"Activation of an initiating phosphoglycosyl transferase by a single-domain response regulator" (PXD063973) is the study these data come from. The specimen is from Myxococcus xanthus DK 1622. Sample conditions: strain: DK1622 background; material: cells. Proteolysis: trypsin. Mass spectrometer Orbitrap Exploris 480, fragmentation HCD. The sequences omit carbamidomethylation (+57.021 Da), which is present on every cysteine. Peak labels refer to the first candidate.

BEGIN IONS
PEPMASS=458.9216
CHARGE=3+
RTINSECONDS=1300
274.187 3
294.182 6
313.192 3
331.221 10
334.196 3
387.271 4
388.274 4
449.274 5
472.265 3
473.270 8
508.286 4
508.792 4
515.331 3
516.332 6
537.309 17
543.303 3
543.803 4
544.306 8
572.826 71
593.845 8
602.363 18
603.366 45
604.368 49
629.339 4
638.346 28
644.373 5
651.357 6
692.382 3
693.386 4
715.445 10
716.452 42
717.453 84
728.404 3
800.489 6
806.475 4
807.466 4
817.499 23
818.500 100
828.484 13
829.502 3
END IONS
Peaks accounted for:
* 331.221 = y2 +RR
* 473.270 = y8++
* 508.792 = y9++ +A
* 537.309 = y10++ +G
* 572.826 = y11++ +A
* 638.346 = y12++ +M
* 629.339 = y5-NH3
* 728.404 = y6-NH3
Call: VMAGASLVSLDRR
P(correct): 0.99
Mods: none
Calculated monoisotopic mass: 1373.7449 Da
Precursor mass error: -1.4 ppm
Intensity explained: 23%
Backbone bonds with an ion: 6 of 12
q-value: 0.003
Protein: Vegetative protein (MXAN_2650, Q1D904)
Position in protein: 65-77
Protein's organism: Myxococcus xanthus
Neutral mass: 1373.743 Da